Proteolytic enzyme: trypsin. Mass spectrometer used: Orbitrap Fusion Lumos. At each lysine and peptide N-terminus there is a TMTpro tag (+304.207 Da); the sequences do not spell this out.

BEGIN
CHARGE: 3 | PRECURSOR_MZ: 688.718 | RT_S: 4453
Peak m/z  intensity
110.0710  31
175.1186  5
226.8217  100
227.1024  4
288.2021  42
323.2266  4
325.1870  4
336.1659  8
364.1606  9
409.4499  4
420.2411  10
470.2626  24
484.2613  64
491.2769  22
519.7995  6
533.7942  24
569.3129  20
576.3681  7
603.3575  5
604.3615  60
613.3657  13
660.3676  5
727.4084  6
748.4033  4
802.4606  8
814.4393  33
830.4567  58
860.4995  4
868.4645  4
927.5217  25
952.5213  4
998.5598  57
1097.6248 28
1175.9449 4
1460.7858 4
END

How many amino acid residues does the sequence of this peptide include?
Residue count: 16.

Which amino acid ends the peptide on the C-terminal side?
Arginine, written R.

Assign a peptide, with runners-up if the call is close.
DALPEHVAISNPLDLR [high]

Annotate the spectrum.
  484.2613 b6++
  604.3615 b3
  830.4567 b5
  998.5598 y9
  288.2021 y2
  814.4393 y7
  110.0710 imm H
  1097.6248 y10
  927.5217 y8
  533.7942 b7++
  491.2769 b2
  569.3129 b8++
  613.3657 y5
  420.2411 b1
  364.1606 int(PEH)
  802.4606 a5
  576.3681 a3
  727.4084 y6
  660.3676 b10-H2O++
  175.1186 y1
  325.1870 int(NPL)
  227.1024 int(PE)
  1460.7858 y13

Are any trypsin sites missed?
There are none.

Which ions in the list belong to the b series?
b1, b2, b3, b5, b6, b7 and b8.

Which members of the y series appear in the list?
y1, y2, y5, y6, y7, y8, y9, y10 and y13.

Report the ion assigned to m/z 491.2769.
The ion b2 accounts for m/z 491.2769: the first 2 residues (DA), charge 1+.